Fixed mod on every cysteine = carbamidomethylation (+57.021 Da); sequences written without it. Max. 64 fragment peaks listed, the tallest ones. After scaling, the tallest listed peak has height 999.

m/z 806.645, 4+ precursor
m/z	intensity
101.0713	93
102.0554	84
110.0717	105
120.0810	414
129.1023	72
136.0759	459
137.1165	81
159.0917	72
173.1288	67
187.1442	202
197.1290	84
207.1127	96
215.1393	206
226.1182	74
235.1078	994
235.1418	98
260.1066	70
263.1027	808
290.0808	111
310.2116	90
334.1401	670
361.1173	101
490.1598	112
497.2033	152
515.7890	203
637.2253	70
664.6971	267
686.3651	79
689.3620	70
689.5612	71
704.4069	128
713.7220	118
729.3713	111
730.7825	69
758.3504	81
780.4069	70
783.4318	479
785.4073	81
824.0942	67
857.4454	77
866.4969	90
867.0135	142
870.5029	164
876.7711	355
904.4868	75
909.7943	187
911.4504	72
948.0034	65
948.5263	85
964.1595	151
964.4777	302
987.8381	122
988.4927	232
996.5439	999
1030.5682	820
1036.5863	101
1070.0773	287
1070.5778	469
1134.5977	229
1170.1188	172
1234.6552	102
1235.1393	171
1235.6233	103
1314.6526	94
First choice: DFAYVCEAEFPSKPVAEYLTRPHLGGRN - 90%
Mods: only the fixed ones; Elemental formula: C145H215N39O43S; Calculated mass: 3222.5557 Da; Protein match: Transcription factor AP-2 gamma (TFAP2C, Q92754); Protein positions: 316-343; Taxon: Homo sapiens; Neutral mass: 3222.551 Da
Assignments:
102.0554	immonium E
110.0717	immonium H
120.0810	immonium F
136.0759	immonium Y
187.1442	internal-LT-CO
197.1290	internal-PV
215.1393	internal-LT
235.1078	a2+
260.1066	internal-VC
263.1027	b2+
290.0808	internal-CE
334.1401	b3+
361.1173	internal-CEA
490.1598	internal-CEAE
497.2033	b4+
664.6971	y18+++
713.7220	y19+++
780.4069	y21+++
876.7711	y23+++
909.7943	y24+++
996.5439	y18++
1070.0773	y19++
1070.5778	y19++ isotope
1134.5977	y20++
1170.1188	y21++
1314.6526	y23++

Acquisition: Source species: Homo sapiens. Sample details: strain: Jurkat; extract: K-GG peptide immunoprecipitation; method: SILAC triple labelling (light/medium/heavy), basic reversed-phase fractionation; fraction: basic reversed-phase fraction 6. Fragmentation method: HCD.